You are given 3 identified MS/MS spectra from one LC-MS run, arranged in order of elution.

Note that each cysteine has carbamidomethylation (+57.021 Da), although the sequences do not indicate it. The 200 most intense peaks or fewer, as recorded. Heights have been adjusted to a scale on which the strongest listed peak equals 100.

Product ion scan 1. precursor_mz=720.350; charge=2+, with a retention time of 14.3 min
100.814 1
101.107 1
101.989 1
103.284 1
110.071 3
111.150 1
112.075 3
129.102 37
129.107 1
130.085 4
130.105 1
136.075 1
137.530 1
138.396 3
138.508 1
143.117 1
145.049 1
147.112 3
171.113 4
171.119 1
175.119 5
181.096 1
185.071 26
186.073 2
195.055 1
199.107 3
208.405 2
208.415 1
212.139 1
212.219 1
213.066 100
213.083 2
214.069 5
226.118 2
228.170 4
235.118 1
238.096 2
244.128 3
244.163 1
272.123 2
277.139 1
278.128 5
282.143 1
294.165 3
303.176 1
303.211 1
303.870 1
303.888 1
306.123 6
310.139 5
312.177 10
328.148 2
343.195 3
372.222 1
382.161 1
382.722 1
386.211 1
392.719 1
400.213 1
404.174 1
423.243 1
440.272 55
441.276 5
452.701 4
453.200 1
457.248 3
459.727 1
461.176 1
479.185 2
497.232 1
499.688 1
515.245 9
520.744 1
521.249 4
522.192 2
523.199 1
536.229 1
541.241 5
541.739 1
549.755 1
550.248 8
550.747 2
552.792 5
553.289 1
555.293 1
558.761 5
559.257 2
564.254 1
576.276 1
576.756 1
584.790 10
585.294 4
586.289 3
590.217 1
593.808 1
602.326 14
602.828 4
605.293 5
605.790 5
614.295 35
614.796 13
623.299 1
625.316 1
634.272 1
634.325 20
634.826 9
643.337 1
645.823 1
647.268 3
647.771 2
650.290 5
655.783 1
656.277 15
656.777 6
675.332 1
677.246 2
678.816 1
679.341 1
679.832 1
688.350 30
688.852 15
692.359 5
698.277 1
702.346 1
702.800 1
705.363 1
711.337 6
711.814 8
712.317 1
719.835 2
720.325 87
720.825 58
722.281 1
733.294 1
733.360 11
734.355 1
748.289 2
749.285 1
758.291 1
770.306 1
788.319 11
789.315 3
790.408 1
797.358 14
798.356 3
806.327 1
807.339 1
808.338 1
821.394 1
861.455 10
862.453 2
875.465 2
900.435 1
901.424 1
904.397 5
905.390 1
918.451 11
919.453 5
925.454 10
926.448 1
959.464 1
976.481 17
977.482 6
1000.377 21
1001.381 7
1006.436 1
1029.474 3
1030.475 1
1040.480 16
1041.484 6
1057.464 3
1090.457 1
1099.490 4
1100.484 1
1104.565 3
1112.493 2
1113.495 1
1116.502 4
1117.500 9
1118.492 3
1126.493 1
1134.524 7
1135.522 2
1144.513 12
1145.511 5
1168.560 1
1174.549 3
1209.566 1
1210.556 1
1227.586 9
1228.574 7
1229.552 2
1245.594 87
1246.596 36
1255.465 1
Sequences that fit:
  GDVKDKFEAM[Oxidation]QR 0.90
Identified fragments: immonium K 101.107 | y1 175.119 | a3 244.128 | b3 272.123 | y2 303.176 | y3-CH4SO 386.211 | y4-CH4SO 457.248 | b5-H2O 497.232 | b5 515.245 | y8++ 520.744 | y4 521.249 | y9-CH4SO++ 552.792 | y9-CH4SO++ isotope 553.289 | y9-NH3++ 576.276 | y9++ 584.790 | y9++ isotope 585.294 | y5-CH4SO 586.289 | y10-CH4SO++ 602.326 | y10-CH4SO++ isotope 602.828 | y10-H2O++ 625.316 | y10++ 634.325 | y10++ isotope 634.826 | b6 643.337 | y5 650.290 | precursor-CH4SO++ 688.350 | precursor-CH4SO++ isotope 688.852 | precursor-H2O++ 711.337 | y6-CH4SO 733.360 | b7 790.408 | y6 797.358 | y6 isotope 798.356 | y7-CH4SO 861.455 | y7-CH4SO isotope 862.453 | y7 925.454 | y8-CH4SO 976.481 | y8-CH4SO isotope 977.482 | y8 1040.480 | y8 isotope 1041.484

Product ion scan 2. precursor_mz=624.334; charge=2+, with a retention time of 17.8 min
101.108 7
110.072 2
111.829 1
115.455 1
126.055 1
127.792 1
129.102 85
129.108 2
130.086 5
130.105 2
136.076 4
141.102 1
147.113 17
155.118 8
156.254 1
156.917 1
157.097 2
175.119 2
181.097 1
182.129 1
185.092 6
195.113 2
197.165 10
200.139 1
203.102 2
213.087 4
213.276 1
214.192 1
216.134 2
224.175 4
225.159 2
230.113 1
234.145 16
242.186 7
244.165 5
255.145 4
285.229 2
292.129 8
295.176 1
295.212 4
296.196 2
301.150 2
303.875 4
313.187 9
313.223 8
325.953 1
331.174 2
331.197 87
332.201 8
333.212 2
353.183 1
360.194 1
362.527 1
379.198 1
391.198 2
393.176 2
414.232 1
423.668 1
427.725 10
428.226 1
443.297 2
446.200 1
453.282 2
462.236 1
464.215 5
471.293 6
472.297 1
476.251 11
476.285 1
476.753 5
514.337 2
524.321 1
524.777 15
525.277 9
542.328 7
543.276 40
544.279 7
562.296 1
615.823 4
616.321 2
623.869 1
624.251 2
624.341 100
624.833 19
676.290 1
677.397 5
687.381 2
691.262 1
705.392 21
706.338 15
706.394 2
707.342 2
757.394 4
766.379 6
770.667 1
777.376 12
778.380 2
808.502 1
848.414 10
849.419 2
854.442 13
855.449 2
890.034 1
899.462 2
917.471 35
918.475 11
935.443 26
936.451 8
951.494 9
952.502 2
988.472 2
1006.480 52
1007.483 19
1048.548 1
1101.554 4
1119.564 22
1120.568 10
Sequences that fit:
  KLASAAYPDPSK 0.99
Identified fragments: a1 101.108 | y1-H2O 129.102 | y1-NH3 130.086 | y1-H2O isotope 130.105 | immonium Y 136.076 | y1 147.113 | internal-PS-CO 157.097 | internal-PS 185.092 | internal-PD 213.087 | a2 214.192 | y2-H2O 216.134 | b2-H2O 224.175 | b2-NH3 225.159 | internal-ASA 230.113 | y2 234.145 | b2 242.186 | a3 285.229 | b3-H2O 295.212 | b3-NH3 296.196 | internal-ASAA 301.150 | y3-H2O 313.187 | b3 313.223 | y3 331.197 | y3 isotope 332.201 | internal-SAAY 393.176 | a5 443.297 | b5-H2O 453.282 | b5 471.293 | b5 isotope 472.297 | a6 514.337 | b6-H2O 524.321 | b6 542.328 | y5 543.276 | y5 isotope 544.279 | precursor-NH3++ 615.823 | precursor-NH3++ isotope 616.321 | a7 677.397 | b7-H2O 687.381 | b7 705.392 | y6 706.338 | b7 isotope 706.394 | y6 isotope 707.342 | y7 777.376 | y7 isotope 778.380 | y8 848.414 | y8 isotope 849.419 | b9-H2O 899.462 | b9 917.471 | b9 isotope 918.475 | y9 935.443 | y9 isotope 936.451 | y10-H2O 988.472 | y10 1006.480 | y10 isotope 1007.483 | b11 1101.554 | y11 1119.564 | y11 isotope 1120.568

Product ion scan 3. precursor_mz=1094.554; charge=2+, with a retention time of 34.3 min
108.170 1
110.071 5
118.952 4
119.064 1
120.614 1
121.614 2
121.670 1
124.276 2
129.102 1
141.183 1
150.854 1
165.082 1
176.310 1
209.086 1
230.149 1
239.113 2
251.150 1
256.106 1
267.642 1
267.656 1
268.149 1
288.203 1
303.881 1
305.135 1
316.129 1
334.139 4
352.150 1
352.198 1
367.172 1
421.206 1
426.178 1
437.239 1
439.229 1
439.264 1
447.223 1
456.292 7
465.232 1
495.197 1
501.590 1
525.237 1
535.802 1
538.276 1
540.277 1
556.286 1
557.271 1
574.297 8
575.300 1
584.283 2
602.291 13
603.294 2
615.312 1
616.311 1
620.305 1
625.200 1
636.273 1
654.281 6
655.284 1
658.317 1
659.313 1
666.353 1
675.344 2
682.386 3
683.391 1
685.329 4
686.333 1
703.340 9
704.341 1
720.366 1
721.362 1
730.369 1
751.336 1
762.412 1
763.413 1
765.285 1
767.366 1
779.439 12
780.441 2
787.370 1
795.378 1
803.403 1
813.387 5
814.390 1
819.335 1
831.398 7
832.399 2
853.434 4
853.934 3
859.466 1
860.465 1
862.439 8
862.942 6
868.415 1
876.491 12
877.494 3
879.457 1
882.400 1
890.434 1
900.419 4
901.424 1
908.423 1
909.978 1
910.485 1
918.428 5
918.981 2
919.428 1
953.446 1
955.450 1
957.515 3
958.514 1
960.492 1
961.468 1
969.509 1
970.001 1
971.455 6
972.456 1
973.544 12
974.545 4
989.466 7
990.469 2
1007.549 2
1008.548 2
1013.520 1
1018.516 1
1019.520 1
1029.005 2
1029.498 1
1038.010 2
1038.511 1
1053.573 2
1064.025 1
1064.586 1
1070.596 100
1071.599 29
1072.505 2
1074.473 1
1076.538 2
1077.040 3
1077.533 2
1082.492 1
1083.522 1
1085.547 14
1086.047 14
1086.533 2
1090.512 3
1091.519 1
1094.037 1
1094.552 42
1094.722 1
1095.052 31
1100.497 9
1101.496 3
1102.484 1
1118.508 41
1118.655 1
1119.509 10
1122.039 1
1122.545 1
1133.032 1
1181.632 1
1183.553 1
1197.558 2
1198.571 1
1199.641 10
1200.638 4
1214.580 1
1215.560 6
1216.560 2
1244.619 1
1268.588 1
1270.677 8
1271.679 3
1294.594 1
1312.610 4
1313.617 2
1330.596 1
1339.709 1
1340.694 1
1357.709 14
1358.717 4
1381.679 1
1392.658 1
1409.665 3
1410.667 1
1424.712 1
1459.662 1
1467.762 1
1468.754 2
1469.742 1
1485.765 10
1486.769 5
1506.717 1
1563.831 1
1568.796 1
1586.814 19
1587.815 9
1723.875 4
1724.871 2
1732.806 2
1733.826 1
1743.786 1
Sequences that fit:
  YSTLHTQSAEPPPPPEPARI 0.99
Identified fragments: immonium H 110.071 | internal-HT 239.113 | internal-LH 251.150 | y2 288.203 | b3-H2O 334.139 | b3 352.150 | internal-TLH 352.198 | internal-HTQ 367.172 | internal-EPPP 421.206 | a4 437.239 | internal-STLH 439.229 | y4-NH3 439.264 | b4-H2O 447.223 | y4 456.292 | b4 465.232 | y10++ 535.802 | a5 574.297 | a5 isotope 575.300 | b5-H2O 584.283 | b5 602.291 | b5 isotope 603.294 | internal-PPPPPE 615.312 | internal-PPPPPE isotope 616.311 | a6 675.344 | y6 682.386 | y6 isotope 683.391 | b6-H2O 685.329 | b6-H2O isotope 686.333 | b6 703.340 | b6 isotope 704.341 | y7-NH3 762.412 | y7 779.439 | y7 isotope 780.441 | a7 803.403 | b7-H2O 813.387 | b7-H2O isotope 814.390 | b7 831.398 | b7 isotope 832.399 | y16-H2O++ 853.434 | y16-H2O++ isotope 853.934 | y8-NH3 859.466 | y8-NH3 isotope 860.465 | y16++ 862.439 | y16++ isotope 862.942 | y8 876.491 | y8 isotope 877.494 | a8 890.434 | b8-H2O 900.419 | b8-H2O isotope 901.424 | y17-H2O++ 909.978 | y17-H2O++ isotope 910.485 | b8 918.428 | y17++ 918.981 | b8 isotope 919.428 | y18-H2O++ 960.492 | a9 961.468 | y18++ 969.509 | b9-H2O 971.455 | b9-H2O isotope 972.456 | y9 973.544 | y9 isotope 974.545 | b9 989.466 | b9 isotope 990.469 | b19++ 1029.005 | b19++ isotope 1029.498 | y10-NH3 1053.573 | y10 1070.596 | y10 isotope 1071.599 | precursor-H2O++ 1085.547 | precursor-H2O++ isotope 1086.047 | a10 1090.512 | a10 isotope 1091.519 | precursor++ 1094.552 | precursor++ isotope 1095.052 | b10-H2O 1100.497 | b10-H2O isotope 1101.496 | b10 1118.508 | b10 isotope 1119.509 | y11-H2O 1181.632 | b11-H2O 1197.558 | b11-H2O isotope 1198.571 | y11 1199.641 | y11 isotope 1200.638 | b11 1215.560 | b11 isotope 1216.560 | y12 1270.677 | y12 isotope 1271.679 | b12-H2O 1294.594 | b12 1312.610 | b12 isotope 1313.617 | y13-H2O 1339.709 | y13 1357.709 | y13 isotope 1358.717 | a13 1381.679 | b13 1409.665 | b13 isotope 1410.667 | y14-H2O 1467.762 | y14 1485.765 | y14 isotope 1486.769 | b14 1506.717 | y15-H2O 1568.796 | y15 1586.814 | y15 isotope 1587.815 | y16 1723.875 | y16 isotope 1724.871 | b16 1732.806

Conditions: The sample was taken from Homo sapiens. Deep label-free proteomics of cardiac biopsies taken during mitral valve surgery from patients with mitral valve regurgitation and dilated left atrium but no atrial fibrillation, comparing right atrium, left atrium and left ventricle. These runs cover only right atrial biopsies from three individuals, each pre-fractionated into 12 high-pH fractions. Conditions of this sample: material: right atrium biopsy; clinical group: mitral valve regurgitation; fraction: 4. Digestion of the proteins employed trypsin. Instrument = Q Exactive; fragmentation = HCD.